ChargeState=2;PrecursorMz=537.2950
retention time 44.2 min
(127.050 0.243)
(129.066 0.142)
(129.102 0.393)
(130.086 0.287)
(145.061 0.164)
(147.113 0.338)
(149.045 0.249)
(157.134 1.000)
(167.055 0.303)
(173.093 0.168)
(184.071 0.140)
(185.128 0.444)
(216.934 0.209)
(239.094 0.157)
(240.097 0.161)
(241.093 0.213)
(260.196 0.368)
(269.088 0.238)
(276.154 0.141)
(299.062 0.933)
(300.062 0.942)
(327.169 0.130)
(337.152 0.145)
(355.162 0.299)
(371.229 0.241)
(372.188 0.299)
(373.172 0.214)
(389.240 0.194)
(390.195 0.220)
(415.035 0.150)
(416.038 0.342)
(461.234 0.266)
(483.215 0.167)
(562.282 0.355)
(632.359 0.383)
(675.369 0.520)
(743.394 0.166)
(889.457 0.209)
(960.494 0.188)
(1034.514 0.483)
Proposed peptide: LAEQSGVEIK
Chance of being right: 0.99
Modifications: none | Theoretical neutral mass: 1072.5764 Da | Matched intensity: 39% | Bonds covered: 6 of 9 | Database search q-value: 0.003 | Stretches of unproven order: E3-Q4, S5-V7
Peak identities: 129.102 (y1-H2O) | 130.086 (y1-NH3) | 147.113 (y1) | 157.134 (a2) | 185.128 (b2) | 260.196 (y2) | 371.229 (y3-H2O) | 372.188 (QSGV internal) | 373.172 (SGVE internal) | 389.240 (y3) | 632.359 (y6) | 743.394 (y7-NH3) | 889.457 (y8) | 960.494 (y9)

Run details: This one is from Aspergillus fumigatus CEA10. Sample details: strain: CEA10; extract: SDS buffer extract. Proteolysis was carried out with trypsin. Data were collected on Q Exactive HF.